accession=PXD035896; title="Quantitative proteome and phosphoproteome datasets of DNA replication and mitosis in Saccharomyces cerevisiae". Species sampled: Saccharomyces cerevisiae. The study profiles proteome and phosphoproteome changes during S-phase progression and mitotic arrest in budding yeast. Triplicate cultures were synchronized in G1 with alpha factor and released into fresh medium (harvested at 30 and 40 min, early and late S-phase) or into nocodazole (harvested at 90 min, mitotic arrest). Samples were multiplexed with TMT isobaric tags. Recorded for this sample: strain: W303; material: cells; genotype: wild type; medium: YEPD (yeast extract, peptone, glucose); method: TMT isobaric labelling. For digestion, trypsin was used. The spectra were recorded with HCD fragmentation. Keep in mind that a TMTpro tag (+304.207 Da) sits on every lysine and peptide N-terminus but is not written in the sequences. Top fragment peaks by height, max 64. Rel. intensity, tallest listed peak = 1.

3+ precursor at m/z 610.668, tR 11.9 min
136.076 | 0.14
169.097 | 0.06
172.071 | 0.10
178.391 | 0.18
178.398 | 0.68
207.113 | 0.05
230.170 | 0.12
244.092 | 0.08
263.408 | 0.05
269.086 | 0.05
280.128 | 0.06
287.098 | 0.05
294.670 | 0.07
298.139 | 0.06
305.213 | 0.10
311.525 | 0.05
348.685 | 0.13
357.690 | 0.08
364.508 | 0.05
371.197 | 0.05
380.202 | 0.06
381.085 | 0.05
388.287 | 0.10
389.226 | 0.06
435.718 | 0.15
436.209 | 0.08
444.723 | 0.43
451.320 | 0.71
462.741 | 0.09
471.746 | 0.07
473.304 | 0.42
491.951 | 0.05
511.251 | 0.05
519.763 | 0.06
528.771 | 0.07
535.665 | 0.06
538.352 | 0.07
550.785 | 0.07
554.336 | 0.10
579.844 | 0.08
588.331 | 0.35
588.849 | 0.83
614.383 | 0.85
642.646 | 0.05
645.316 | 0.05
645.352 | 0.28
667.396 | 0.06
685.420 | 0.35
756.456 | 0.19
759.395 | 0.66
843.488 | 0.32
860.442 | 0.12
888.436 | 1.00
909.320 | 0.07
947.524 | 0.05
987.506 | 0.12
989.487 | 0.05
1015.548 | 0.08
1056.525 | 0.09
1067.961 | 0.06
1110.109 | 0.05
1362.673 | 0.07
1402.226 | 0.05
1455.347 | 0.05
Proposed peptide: PADGNEVSAAYK
Match confidence: firm
Modifications: only the fixed ones
Chemical formula: C68[13C]14H130N16[15N]4O26
Calculated monoisotopic mass: 1828.9816 Da
Explained intensity: 54%
Backbone bonds with an ion: 10 of 11
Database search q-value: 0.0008
Measured neutral mass: 1828.982 Da
Order taken from the database: P1-A2
Peak identities: 451.320 = y1; 614.383 = y2; 685.420 = y3; 756.456 = y4; 843.488 = y5; 473.304 = b2; 588.331 = b3; 645.352 = b4; 759.395 = b5; 888.436 = b6; 987.506 = b7; 1056.525 = b8-H2O; 860.442 = a6; 172.071 = int(GN); 244.092 = int(NE); 287.098 = int(DGN); 136.076 = Imm-Y; 305.213 = tag ion